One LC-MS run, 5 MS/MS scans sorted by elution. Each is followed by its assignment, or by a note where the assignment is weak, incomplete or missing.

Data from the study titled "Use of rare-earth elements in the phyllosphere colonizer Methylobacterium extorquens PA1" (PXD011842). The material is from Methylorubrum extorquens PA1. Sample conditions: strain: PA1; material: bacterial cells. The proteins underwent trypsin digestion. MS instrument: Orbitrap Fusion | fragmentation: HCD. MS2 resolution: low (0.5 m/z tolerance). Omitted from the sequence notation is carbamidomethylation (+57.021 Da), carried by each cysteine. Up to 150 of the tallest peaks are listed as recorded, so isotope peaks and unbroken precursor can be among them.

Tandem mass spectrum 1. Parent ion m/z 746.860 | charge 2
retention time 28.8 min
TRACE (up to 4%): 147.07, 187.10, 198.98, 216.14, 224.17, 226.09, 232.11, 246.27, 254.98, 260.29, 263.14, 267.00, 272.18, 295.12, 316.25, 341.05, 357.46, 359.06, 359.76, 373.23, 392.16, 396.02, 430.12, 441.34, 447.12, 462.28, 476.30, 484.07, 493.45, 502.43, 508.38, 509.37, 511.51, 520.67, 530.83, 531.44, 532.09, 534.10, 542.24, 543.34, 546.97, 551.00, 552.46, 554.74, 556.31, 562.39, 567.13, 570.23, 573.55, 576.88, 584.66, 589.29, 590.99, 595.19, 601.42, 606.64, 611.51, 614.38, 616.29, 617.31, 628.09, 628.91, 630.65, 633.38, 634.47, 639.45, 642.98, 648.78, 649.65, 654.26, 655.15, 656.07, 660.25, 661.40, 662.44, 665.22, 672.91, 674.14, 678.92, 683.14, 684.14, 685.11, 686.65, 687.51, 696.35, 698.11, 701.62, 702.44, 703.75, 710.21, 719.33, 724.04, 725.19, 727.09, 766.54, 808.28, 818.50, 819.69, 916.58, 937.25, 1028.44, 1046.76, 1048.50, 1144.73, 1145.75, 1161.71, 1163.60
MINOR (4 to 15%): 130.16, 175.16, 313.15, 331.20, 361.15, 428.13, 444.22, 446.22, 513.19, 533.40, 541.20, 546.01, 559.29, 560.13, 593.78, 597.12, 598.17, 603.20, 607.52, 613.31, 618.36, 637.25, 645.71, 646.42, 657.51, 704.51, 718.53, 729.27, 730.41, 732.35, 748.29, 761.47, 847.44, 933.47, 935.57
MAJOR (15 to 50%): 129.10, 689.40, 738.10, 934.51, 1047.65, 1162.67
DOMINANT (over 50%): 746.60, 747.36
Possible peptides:
#1 DSKDLSDANAN[+0.9840]TLK (moderate, 80%)
#2 DSKDLSDAN[+0.9840]ANTLK (very low, 15%)
Taxon: Methylorubrum extorquens
Peaks accounted for for the first candidate: 147.07 [y1] | 260.29 [y2] | 476.30 [y4] | 661.40 [y6] | 732.35 [y7] | 847.44 [y8] | 934.51 [y9] | 1047.65 [y10] | 1162.67 [y11] | 645.71 [y12^2+] | 689.40 [y13^2+] | 331.20 [b3] | 446.22 [b4] | 559.29 [b5] | 646.42 [b6] | 129.10 [y1-18] | 313.15 [b3-18] | 428.13 [b4-18] | 541.20 [b5-18] | 175.16 [a2] | 531.44 [a5] | 618.36 [a6] | 738.10 [parent-18^2+] | 447.12 [b4 M+1] | 935.57 [y9 M+1] | 1048.50 [y10 M+1] | 1163.60 [y11 M+1]

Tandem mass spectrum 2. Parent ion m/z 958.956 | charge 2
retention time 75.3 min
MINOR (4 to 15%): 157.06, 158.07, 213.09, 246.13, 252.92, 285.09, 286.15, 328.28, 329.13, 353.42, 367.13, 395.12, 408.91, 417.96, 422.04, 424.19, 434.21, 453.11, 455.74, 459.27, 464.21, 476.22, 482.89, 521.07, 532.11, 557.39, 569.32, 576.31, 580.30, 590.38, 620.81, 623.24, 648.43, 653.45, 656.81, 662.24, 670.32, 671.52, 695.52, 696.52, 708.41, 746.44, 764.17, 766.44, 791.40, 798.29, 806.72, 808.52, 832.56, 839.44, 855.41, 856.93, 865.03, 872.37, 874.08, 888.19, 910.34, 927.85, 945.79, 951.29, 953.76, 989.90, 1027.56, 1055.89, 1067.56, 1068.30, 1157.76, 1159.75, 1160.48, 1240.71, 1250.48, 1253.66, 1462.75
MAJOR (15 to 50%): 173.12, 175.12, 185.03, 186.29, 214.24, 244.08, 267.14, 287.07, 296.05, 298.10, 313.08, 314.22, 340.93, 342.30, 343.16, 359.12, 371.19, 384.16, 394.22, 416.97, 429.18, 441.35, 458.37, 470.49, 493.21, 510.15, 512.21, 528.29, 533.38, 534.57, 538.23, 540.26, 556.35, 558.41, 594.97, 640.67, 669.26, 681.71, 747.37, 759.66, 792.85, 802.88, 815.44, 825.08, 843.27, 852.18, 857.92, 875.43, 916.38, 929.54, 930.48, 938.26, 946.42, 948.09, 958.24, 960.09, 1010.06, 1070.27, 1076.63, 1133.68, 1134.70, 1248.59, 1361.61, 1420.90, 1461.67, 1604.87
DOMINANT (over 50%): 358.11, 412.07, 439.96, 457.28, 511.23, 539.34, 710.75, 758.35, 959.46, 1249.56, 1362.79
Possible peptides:
#1 DGANVVLN[+0.9840]GFGNPEDIER (high, 90%)
PTMs: deamidation on N8
Intensity explained: 22%
Backbone bonds with an ion: 13 of 17
Residues whose order the peaks leave open: D1-G2, P13-E14, D15-E17
Peaks accounted for: 175.12 [y1] | 532.11 [y4] | 758.35 [y6] | 872.37 [y7] | 929.54 [y8] | 1076.63 [y9] | 1133.68 [y10] | 1248.59 [y11] | 1361.61 [y12] | 173.12 [b2] | 244.08 [b3] | 358.11 [b4] | 457.28 [b5] | 556.35 [b6] | 669.26 [b7] | 855.41 [y7-17] | 538.23 [b6-18] | 766.44 [b8-18] | 1027.56 [b11-18] | 429.18 [a5] | 528.29 [a6] | 359.12 [b4 M+1] | 458.37 [b5 M+1] | 557.39 [b6 M+1] | 670.32 [b7 M+1] | 930.48 [y8 M+1]

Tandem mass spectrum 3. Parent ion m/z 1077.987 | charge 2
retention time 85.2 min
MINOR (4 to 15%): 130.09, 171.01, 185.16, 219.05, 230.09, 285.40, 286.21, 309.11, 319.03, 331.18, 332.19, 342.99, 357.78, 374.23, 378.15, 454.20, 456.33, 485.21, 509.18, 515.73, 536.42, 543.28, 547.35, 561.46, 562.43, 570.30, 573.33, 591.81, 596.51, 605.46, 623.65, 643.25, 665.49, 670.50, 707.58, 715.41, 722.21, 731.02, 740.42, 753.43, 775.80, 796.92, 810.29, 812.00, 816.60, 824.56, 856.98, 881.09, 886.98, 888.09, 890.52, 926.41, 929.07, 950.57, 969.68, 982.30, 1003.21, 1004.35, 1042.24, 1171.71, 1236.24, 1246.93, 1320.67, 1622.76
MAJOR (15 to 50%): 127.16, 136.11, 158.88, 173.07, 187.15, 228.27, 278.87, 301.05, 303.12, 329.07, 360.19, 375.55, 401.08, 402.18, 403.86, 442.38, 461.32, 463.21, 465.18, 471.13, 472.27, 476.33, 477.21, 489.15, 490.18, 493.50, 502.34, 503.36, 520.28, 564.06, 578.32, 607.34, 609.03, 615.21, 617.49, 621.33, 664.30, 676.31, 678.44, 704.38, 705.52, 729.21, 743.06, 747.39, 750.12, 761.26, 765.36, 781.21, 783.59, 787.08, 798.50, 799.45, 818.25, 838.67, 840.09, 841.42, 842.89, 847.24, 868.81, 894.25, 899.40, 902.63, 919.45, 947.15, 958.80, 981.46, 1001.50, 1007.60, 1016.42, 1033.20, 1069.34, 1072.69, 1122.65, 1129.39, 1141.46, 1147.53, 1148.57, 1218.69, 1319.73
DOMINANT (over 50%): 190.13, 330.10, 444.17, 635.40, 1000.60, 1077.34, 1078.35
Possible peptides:
#1 [+43.0058]-ADVDYGTATAFTTYGTCGIK (high, 90%)
PTMs: carbamylation on the N-terminus
Intensity explained: 22%
Backbone bonds with an ion: 15 of 19
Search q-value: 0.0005
Taxon: Methylorubrum extorquens
Residues whose order the peaks leave open: A1-D2, C17-K20
Peaks accounted for: 477.21 [y4] | 578.32 [y5] | 635.40 [y6] | 798.50 [y7] | 899.40 [y8] | 1000.60 [y9] | 1147.53 [y10] | 1218.69 [y11] | 1319.73 [y12] | 230.09 [b2] | 329.07 [b3] | 444.17 [b4] | 607.34 [b5] | 664.30 [b6] | 765.36 [b7] | 747.39 [b7-18] | 919.45 [b9-18] | 1069.34 [parent-18^2+] | 136.11 [immonium Y] | 1001.50 [y9 M+1] | 1148.57 [y10 M+1] | 1320.67 [y12 M+1]

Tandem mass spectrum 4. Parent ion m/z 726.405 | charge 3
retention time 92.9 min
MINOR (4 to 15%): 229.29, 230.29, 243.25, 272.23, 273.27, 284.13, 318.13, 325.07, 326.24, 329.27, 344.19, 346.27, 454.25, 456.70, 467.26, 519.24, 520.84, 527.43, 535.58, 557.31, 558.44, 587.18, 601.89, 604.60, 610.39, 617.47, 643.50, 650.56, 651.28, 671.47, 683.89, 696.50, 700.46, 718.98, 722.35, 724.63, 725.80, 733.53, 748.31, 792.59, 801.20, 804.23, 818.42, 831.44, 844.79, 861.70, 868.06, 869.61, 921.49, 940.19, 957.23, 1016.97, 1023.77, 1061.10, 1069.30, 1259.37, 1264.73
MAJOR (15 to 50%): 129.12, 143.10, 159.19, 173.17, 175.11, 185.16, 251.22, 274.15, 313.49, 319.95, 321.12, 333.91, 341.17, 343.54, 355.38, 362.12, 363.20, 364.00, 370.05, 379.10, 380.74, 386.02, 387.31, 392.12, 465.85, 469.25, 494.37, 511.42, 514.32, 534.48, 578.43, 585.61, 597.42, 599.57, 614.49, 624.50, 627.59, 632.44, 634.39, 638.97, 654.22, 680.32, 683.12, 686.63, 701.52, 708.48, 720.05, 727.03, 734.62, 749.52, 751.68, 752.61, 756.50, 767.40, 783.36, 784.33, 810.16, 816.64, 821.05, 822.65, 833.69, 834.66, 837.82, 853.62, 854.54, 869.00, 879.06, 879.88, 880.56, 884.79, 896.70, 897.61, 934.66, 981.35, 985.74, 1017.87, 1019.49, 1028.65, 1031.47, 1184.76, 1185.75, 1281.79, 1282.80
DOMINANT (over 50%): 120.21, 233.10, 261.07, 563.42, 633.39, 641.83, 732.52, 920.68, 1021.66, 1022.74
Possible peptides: unknown

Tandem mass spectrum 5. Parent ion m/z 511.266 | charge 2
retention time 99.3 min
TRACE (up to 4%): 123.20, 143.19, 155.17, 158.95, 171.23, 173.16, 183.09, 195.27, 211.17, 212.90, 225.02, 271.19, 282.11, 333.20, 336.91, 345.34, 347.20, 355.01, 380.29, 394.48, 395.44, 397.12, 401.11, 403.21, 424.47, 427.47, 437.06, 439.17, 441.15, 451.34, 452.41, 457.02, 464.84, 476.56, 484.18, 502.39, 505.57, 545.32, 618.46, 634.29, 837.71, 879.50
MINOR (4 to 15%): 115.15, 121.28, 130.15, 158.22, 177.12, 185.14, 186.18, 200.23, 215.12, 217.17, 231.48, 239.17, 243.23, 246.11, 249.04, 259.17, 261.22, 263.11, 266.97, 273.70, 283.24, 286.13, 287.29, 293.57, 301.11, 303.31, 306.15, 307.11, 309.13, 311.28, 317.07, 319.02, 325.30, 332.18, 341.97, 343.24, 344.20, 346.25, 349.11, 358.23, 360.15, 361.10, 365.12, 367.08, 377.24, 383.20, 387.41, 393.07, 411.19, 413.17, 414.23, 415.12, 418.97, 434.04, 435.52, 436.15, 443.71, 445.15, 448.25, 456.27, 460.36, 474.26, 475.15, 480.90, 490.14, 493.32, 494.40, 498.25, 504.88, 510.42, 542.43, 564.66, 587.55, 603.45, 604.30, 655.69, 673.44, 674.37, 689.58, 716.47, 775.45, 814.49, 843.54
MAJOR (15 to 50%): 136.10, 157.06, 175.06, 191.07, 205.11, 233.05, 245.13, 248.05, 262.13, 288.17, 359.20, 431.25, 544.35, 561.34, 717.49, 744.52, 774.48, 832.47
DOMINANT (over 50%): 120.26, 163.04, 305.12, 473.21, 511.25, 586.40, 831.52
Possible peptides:
#1 [+43.0058]-FGGMLNALR (high, 85%)
#2 something else (very low, 15%)
PTMs: carbamylation on the N-terminus
Intensity explained: 45%
Backbone bonds with an ion: 8 of 8
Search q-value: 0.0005
Taxon: Methylorubrum extorquens
Residues whose order the peaks leave open: none
Peaks accounted for: 175.06 [y1] | 288.17 [y2] | 359.20 [y3] | 473.21 [y4] | 586.40 [y5] | 717.49 [y6] | 774.48 [y7] | 831.52 [y8] | 191.07 [b1] | 248.05 [b2] | 305.12 [b3] | 436.15 [b4] | 157.06 [y1-18] | 271.19 [y2-17] | 456.27 [y4-17] | 163.04 [a1] | 120.26 [immonium F] | 360.15 [y3 M+1] | 437.06 [b4 M+1] | 474.26 [y4 M+1] | 587.55 [y5 M+1] | 775.45 [y7 M+1] | 832.47 [y8 M+1]